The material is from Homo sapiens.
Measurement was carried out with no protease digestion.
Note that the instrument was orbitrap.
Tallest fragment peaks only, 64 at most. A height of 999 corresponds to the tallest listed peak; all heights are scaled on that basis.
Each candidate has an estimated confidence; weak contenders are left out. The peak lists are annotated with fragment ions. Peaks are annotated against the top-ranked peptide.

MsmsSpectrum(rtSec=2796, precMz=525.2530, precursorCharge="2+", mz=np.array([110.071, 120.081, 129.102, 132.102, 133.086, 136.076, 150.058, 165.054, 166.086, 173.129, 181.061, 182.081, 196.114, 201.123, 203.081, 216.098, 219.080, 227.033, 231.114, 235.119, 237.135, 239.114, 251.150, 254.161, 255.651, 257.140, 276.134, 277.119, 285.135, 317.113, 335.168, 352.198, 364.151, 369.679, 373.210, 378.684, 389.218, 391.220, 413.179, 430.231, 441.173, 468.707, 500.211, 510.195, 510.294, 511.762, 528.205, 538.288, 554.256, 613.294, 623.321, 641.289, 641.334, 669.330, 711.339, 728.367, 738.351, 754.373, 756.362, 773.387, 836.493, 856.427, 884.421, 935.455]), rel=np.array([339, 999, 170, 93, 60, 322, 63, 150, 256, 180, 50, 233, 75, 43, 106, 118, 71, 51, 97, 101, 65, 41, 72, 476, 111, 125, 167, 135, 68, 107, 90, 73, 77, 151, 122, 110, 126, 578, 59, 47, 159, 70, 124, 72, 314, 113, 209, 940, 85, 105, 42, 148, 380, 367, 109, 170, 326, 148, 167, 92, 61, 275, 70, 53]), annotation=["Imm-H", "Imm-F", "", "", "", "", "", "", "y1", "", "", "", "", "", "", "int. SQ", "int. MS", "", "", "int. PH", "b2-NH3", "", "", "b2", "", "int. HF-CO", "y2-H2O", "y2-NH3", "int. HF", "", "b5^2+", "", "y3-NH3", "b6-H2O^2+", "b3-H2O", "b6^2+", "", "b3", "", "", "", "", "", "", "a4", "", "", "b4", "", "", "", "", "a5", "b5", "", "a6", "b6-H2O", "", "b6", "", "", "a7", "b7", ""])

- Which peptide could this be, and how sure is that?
  * RPHFMSQF [99%]

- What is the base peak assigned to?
  The ion at m/z 120.081 is Imm-F, corresponding to the immonium ion of phenylalanine.